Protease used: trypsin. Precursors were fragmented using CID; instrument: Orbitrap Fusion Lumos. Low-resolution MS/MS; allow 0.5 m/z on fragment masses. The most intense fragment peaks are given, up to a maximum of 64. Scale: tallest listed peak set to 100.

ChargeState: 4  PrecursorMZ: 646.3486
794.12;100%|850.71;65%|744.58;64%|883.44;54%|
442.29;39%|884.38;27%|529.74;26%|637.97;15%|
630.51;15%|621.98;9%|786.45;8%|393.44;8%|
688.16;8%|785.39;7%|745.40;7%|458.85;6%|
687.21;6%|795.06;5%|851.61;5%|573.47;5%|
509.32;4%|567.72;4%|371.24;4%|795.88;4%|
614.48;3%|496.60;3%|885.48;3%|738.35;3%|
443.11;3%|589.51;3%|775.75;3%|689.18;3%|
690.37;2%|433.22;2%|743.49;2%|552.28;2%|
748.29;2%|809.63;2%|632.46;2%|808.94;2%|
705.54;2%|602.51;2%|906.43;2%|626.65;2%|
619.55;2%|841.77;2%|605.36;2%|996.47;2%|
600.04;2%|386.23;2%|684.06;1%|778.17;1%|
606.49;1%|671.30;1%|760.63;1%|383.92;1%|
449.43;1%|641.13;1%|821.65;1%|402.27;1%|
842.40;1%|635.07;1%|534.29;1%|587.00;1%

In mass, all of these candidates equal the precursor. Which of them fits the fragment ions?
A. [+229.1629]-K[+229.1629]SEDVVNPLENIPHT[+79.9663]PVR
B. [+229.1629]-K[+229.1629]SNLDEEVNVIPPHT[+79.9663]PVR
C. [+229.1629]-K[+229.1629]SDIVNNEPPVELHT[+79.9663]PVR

Option B: [+229.1629]-K[+229.1629]SNLDEEVNVIPPHT[+79.9663]PVR. Matched b and y fragment ions: 11 for A, 18 for B and 5 for C.

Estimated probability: 90%
Annotation: b10²⁺ at 794.12; b11²⁺ at 850.71; b9²⁺ at 744.58; y7 at 883.44; y7²⁺ at 442.29; y7 13C at 884.38; b7²⁺ at 637.97; parent-H3PO4⁴⁺ at 621.98; y6 at 786.45; b6²⁺ at 573.47; y3 at 371.24; y4 at 552.28